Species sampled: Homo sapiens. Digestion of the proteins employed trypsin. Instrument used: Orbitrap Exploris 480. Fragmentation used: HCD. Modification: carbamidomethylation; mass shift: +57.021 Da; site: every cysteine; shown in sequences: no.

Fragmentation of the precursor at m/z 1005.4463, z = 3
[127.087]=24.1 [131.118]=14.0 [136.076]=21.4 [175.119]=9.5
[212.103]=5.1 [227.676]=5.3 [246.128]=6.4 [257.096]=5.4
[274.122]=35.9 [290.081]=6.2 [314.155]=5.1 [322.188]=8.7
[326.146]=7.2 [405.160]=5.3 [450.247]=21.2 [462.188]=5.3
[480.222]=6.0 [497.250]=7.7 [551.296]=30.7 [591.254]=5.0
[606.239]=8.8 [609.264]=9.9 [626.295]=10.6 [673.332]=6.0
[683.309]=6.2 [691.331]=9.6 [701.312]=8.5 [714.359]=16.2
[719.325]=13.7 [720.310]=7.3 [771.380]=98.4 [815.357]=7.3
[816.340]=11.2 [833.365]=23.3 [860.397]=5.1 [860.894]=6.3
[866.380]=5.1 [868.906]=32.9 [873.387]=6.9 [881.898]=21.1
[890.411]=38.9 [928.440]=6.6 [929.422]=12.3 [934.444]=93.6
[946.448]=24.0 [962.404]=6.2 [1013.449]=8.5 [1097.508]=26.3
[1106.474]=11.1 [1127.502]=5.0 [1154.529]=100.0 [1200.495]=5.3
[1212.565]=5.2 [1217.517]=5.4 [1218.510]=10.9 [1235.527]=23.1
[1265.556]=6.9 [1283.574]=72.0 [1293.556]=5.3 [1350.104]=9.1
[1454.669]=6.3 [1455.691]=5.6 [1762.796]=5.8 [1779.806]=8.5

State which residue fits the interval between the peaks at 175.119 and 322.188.
Taking the difference yields 147.069, in agreement with phenylalanine (F), residue mass 147.068.

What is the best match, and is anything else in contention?
LCMGSGLNLCEPNNK(carb)EGYYGYTGAFR [0.90]

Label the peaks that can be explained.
{"y1+": 175.12, "y2+": 322.19, "y4+": 450.25, "y5+": 551.30, "y6+": 714.36, "y7+": 771.38, "y8+": 934.44, "y9+": 1097.51, "y10+": 1154.53, "y11+": 1283.57, "y12+": 1454.67, "y15+": 1779.81, "y15++": 890.41, "b2+": 274.12, "b3+": 405.16, "b4+": 462.19, "b6+": 606.24, "b7+": 719.33, "b8+": 833.37, "b9+": 946.45, "b10+": 1106.47, "b11+": 1235.53, "b15++": 866.38, "y11-H2O+": 1265.56, "y15-NH3+": 1762.80, "y15-NH3++": 881.90, "b7-H2O+": 701.31, "b8-H2O+": 815.36, "b8-NH3+": 816.34, "b9-H2O+": 928.44, "b9-NH3+": 929.42, "b11-H2O+": 1217.52, "b11-NH3+": 1218.51, "a2+": 246.13, "a7+": 691.33, "int PN": 212.10, "int CE": 290.08, "int PNN": 326.15, "int PNNK(carb)": 497.25, "int PNNK(carb)E": 626.30, "int PNNK(carb)EG": 683.31, "Y immonium": 136.08}

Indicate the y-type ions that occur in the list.
y1, y2, y4, y5, y6, y7, y8, y9, y10, y11, y12 and y15.

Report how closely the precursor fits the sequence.
Theoretical m/z = 1005.4458, thus error = +0.5 ppm.

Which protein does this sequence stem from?
Serotransferrin (TF, P02787), residues 516 to 541.